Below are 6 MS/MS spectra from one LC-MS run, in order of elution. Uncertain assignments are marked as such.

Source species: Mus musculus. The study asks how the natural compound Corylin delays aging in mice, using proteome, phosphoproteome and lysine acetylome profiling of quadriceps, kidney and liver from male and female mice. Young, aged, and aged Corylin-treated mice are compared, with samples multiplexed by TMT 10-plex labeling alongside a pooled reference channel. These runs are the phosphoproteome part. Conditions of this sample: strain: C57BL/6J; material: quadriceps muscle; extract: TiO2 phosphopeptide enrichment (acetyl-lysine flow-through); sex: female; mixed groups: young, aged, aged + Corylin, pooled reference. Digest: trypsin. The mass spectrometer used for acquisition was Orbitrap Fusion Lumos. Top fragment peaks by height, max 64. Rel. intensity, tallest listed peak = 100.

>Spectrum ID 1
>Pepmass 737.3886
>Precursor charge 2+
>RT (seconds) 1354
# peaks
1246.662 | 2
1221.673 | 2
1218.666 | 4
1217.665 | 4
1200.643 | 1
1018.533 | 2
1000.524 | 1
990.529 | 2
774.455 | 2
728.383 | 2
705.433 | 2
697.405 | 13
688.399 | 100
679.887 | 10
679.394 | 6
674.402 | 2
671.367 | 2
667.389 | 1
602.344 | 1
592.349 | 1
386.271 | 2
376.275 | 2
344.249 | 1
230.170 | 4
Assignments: [(376.275, "y1"), (592.349, "y3"), (705.433, "y4"), (386.271, "b1"), (602.344, "b3"), (774.455, "y5-H3PO4"), (990.529, "y7-H3PO4"), (671.367, "b4-H3PO4"), (1000.524, "b7-H3PO4"), (688.399, "p-H3PO4²⁺"), (728.383, "p-H2O²⁺"), (230.170, "intact tag")]
Rank 1: [+229.1629]-RSES[+79.9663]LSEK[+229.1629] 98%
Bonds covered: 5 of 7; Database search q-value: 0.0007; From protein: Synaptopodin-2 (Synpo2, Q91YE8); Organism: Mus musculus

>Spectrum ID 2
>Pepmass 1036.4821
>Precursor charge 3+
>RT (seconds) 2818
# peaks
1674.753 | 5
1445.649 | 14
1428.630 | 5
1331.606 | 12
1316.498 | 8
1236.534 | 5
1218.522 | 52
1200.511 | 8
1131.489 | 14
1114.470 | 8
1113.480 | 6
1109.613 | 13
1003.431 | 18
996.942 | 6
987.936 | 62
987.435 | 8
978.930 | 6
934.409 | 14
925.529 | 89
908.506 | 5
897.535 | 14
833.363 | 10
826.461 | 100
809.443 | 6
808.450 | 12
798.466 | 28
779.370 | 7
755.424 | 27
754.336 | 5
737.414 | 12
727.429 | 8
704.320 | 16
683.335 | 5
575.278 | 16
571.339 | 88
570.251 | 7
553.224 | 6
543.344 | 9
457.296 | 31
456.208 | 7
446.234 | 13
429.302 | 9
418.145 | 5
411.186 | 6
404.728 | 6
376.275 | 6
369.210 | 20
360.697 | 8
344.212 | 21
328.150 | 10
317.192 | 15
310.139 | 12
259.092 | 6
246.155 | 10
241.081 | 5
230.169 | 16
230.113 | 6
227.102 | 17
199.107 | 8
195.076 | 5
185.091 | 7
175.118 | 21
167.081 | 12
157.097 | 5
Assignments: [(175.118, "y1"), (246.155, "y2"), (317.192, "y3"), (446.234, "y4"), (575.278, "y5"), (704.320, "y6"), (833.363, "y7"), (934.409, "y8"), (1316.498, "y11"), (344.212, "b1"), (457.296, "b2"), (571.339, "b3"), (755.424, "b5"), (826.461, "b6"), (925.529, "b7"), (1109.613, "b9"), (1003.431, "y9-H3PO4"), (1131.489, "y10-H3PO4"), (1218.522, "y11-H3PO4"), (1331.606, "y12-H3PO4"), (1445.649, "y13-H3PO4"), (1674.753, "y15-H3PO4"), (737.414, "b5-H2O"), (808.450, "b6-H2O"), (908.506, "b7-NH3"), (429.302, "a2"), (543.344, "a3"), (727.429, "a5"), (798.466, "a6"), (897.535, "a7"), (157.097, "int PS-CO"), (167.081, "int PS-H2O"), (185.091, "int PS"), (199.107, "int PE-CO"), (227.102, "int PE"), (230.113, "int TQ"), (241.081, "int EE-H2O"), (259.092, "int EE"), (310.139, "int PET-H2O"), (328.150, "int PET"), (411.186, "int PSPE"), (456.208, "int PETQ"), (570.251, "int PETQN"), (683.335, "int PETQNL"), (230.169, "intact tag")]
Rank 1: [+229.1629]-NLNPSAVPSPETQNLSQS[+79.9663]TEEEEAAR 95%
Bonds covered: 16 of 25; From protein: CMRF35-like molecule 9 (Cd300lg, Q1ERP8); Organism: Mus musculus

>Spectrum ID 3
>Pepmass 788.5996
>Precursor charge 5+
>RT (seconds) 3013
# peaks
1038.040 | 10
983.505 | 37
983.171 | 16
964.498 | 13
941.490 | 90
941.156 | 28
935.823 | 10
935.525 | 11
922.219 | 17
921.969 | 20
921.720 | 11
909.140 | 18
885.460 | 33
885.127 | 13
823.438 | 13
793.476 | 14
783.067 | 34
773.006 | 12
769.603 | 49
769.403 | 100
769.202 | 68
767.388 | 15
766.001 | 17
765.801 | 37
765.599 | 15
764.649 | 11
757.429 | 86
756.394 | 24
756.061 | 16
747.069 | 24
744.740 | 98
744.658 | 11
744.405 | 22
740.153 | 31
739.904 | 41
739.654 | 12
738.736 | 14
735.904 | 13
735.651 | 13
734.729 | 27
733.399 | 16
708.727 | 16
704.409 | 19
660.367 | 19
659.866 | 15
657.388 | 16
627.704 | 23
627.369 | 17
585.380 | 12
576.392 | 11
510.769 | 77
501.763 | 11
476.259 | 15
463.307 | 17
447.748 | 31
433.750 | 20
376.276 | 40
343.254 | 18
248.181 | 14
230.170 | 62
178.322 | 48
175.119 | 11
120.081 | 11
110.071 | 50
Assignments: [(376.276, "y1"), (576.392, "y3"), (935.525, "y6"), (704.409, "y8²⁺"), (627.369, "y10³⁺"), (708.727, "y12³⁺"), (747.069, "y13³⁺"), (885.127, "y17³⁺"), (941.156, "y19³⁺"), (343.254, "b1"), (585.380, "b3"), (757.429, "b5"), (447.748, "b6²⁺"), (476.259, "b7²⁺"), (510.769, "b8-H3PO4²⁺"), (110.071, "imm H"), (230.170, "intact tag"), (627.704, "y10³⁺ M+1"), (885.460, "y17³⁺ M+1"), (941.490, "y19³⁺ M+1")]
Rank 1: [+229.1629]-ILEGDHGS[+79.9663]PAGEIDDEDK[+229.1629]DK[+229.1629]DETETVK[+229.1629] 99%
Bonds covered: 14 of 26; From protein: Pericentriolar material 1 protein (Pcm1, Q9R0L6); Organism: Mus musculus

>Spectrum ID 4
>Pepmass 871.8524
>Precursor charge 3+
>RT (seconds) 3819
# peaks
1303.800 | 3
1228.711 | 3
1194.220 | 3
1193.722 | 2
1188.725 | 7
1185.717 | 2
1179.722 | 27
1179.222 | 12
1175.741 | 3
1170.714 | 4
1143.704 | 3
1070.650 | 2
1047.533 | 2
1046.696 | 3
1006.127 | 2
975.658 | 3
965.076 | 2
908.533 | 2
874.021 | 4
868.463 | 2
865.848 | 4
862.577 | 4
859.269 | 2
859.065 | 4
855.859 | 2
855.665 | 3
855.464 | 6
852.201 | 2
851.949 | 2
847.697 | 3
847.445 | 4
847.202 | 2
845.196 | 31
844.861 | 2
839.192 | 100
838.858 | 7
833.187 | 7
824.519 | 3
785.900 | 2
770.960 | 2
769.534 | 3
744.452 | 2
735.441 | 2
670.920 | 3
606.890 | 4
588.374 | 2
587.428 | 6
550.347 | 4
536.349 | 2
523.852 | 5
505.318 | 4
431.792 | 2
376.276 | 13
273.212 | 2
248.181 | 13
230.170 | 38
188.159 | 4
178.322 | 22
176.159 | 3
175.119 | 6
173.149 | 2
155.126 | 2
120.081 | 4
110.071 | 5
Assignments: [(376.276, "y1"), (505.318, "y2"), (862.577, "y3"), (431.792, "y3²⁺"), (975.658, "y4"), (1046.696, "y5"), (523.852, "y5²⁺"), (1175.741, "y6"), (588.374, "y6²⁺"), (1303.800, "y7"), (874.021, "y12²⁺"), (587.428, "b1"), (908.533, "y13-H3PO4²⁺"), (965.076, "y14-H3PO4²⁺"), (769.534, "b3-H3PO4"), (550.347, "b7-H3PO4²⁺"), (606.890, "b8-H3PO4²⁺"), (670.920, "b9-H3PO4²⁺"), (735.441, "b10-H3PO4²⁺"), (770.960, "b11-H3PO4²⁺"), (1006.127, "b13-H3PO4²⁺"), (1070.650, "b14-H3PO4²⁺"), (839.192, "p-H3PO4³⁺"), (865.848, "p-H2O³⁺"), (230.170, "intact tag")]
Rank 1: [+229.1629]-K[+229.1629]IS[+79.9663]GTTALQEALK[+229.1629]EK[+229.1629] 80%; [+229.1629]-K[+229.1629]ISGT[+79.9663]TALQEALK[+229.1629]EK[+229.1629] 10%; [+229.1629]-K[+229.1629]ISGTT[+79.9663]ALQEALK[+229.1629]EK[+229.1629] 10%
Same sequence; the site is what is uncertain.

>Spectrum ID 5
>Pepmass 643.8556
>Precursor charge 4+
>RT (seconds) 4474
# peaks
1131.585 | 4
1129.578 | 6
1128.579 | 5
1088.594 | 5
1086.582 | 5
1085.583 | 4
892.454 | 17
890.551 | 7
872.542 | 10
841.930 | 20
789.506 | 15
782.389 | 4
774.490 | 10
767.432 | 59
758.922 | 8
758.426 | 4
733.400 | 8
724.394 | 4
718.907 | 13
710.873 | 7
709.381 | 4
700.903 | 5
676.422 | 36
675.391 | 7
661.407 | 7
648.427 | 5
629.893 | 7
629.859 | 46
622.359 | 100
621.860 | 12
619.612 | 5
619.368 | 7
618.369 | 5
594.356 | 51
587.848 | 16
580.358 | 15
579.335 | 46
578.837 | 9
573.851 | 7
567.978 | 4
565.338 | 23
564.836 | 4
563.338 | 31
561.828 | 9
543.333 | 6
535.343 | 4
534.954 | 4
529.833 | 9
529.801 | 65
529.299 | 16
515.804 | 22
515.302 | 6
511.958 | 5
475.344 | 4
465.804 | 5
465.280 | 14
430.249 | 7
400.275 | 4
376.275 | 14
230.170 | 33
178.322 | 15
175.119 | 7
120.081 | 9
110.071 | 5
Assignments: [(175.119, "y1"), (561.828, "y11²⁺"), (618.369, "y12²⁺"), (675.391, "y13²⁺"), (718.907, "y14²⁺"), (767.432, "y15²⁺"), (511.958, "y15³⁺"), (841.930, "y16²⁺"), (892.454, "y17²⁺"), (400.275, "b2"), (563.338, "b3"), (676.422, "b4"), (789.506, "b5"), (890.551, "b6"), (758.426, "y15-H2O²⁺"), (758.922, "y15-NH3²⁺"), (872.542, "b6-H2O"), (535.343, "a3"), (648.427, "a4"), (110.071, "imm H"), (230.170, "intact tag")]
Rank 1: [+229.1629]-LGYILTC[+45.9877]PSNLGTGLRAGVHVR 99%
Bonds covered: 11 of 21; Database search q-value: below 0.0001; From protein: Creatine kinase S-type, mitochondrial (Ckmt2, Q6P8J7); Organism: Mus musculus

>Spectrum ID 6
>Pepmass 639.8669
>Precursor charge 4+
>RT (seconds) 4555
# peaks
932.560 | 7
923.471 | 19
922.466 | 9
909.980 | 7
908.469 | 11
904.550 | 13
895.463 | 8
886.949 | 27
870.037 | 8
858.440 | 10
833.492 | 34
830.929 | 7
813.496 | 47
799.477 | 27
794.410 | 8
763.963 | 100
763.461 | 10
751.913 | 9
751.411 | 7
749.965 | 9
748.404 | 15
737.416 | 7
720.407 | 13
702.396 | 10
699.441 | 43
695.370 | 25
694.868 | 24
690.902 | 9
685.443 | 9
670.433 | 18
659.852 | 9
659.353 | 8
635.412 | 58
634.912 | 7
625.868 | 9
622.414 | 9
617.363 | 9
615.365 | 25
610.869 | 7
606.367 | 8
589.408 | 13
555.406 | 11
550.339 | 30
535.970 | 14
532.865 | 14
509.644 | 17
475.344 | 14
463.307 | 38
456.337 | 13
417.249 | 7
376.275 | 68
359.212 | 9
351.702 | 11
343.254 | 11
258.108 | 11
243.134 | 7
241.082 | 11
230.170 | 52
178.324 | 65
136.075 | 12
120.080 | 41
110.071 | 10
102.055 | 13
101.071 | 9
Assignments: [(376.275, "y1"), (463.307, "y2"), (550.339, "y3"), (343.254, "b1"), (456.337, "b2"), (555.406, "b3"), (670.433, "b4"), (799.477, "b5"), (635.412, "b7²⁺"), (699.441, "b8²⁺"), (763.963, "b9²⁺"), (813.496, "b10²⁺"), (870.037, "b11²⁺"), (720.407, "y5-H3PO4"), (833.492, "y6-H3PO4"), (417.249, "y6-H3PO4²⁺"), (932.560, "y7-H3PO4"), (904.550, "b12-H3PO4²⁺"), (243.134, "int EL"), (258.108, "int QE"), (615.365, "int K[+229.1629]QE"), (101.071, "imm Q"), (102.055, "imm E"), (230.170, "intact tag")]
Rank 1: [+229.1629]-IIVDELK[+229.1629]QEVIS[+79.9663]TSSK[+229.1629] 90%; [+229.1629]-IIVDELK[+229.1629]QEVIST[+79.9663]SSK[+229.1629] 10%
Same sequence; the site is what is uncertain.
Bonds covered: 13 of 15; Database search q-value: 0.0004; From protein: Small ribosomal subunit protein RACK1 (Rack1, P68040); Organism: Mus musculus